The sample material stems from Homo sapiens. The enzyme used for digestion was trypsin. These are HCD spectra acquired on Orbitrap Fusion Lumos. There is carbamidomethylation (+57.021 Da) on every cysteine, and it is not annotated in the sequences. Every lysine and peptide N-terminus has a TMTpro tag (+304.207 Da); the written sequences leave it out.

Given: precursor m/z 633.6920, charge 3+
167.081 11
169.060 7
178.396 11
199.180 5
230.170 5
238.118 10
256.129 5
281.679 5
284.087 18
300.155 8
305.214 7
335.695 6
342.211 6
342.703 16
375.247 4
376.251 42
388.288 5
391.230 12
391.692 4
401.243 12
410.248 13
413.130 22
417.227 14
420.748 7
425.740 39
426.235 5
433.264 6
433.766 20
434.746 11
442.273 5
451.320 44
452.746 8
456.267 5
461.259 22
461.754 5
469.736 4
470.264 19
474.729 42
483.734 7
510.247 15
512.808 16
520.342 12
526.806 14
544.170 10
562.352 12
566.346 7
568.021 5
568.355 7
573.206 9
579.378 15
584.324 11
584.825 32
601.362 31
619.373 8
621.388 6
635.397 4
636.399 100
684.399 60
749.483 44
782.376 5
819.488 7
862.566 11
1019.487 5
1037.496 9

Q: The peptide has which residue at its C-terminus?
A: Residue: lysine (K).

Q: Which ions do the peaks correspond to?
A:
ion	m/z
y1	451.320
y2	579.378
y3	636.399
y4	749.483
y4 2+	375.247
y5	862.566
b1	376.251
b3	601.362
b4	782.376
b7	1037.496
y2-NH3	562.352
y2-NH3 2+	281.679
y3-NH3	619.373
b4-H3PO4	684.399
b7-H2O	1019.487
internal-PSA-H2O	238.118
internal-PSA	256.129
tag ion	305.214

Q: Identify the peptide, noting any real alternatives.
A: APQT(ph)PSALLGQK
Match confidence: 99%

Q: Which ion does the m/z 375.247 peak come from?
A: The ion y4 2+ accounts for m/z 375.247: the last 4 residues (LGQK), charge 2+.

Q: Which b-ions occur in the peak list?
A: b1, b3, b4 and b7.

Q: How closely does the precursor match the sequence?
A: The calculated m/z comes out at 633.6914, for an error of +1.0 ppm.

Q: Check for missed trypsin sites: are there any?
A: No site was missed.